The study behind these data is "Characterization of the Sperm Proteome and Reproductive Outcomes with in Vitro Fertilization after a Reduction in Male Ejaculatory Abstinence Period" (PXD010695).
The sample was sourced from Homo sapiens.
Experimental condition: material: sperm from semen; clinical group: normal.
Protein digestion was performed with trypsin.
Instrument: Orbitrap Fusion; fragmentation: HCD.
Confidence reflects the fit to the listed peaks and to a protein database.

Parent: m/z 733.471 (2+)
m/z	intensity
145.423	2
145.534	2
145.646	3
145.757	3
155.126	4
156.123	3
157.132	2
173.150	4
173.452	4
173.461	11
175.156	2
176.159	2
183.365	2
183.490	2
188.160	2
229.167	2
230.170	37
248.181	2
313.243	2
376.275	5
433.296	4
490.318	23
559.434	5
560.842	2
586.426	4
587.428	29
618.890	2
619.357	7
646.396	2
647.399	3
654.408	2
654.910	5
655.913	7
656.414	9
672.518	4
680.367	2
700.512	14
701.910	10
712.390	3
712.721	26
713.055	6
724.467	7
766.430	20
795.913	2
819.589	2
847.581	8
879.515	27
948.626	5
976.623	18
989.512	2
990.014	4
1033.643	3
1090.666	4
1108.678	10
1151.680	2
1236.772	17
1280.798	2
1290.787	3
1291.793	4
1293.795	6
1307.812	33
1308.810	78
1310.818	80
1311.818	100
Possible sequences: {"[+229.1629]-K[+229.1629]LFEGGK[+229.1629]": "65%", "[+229.1629]-K[+229.1629]IFEGGK[+229.1629]": "35%"}
The I/L forms fit the peaks equally well.
Neutral mass: 1464.927 Da
Matched peaks, assuming the first: {"y1": 376.275, "y2": 433.296, "y3": 490.318, "y4": 619.357, "y5": 766.430, "y6": 879.515, "b1": 587.428, "b2": 700.512, "b3": 847.581, "b4": 976.623, "b5": 1033.643, "b6": 1090.666, "a1": 559.434, "a2": 672.518, "a3": 819.589, "a4": 948.626, "parent-18(2+)": 724.467, "intact tag": 230.170}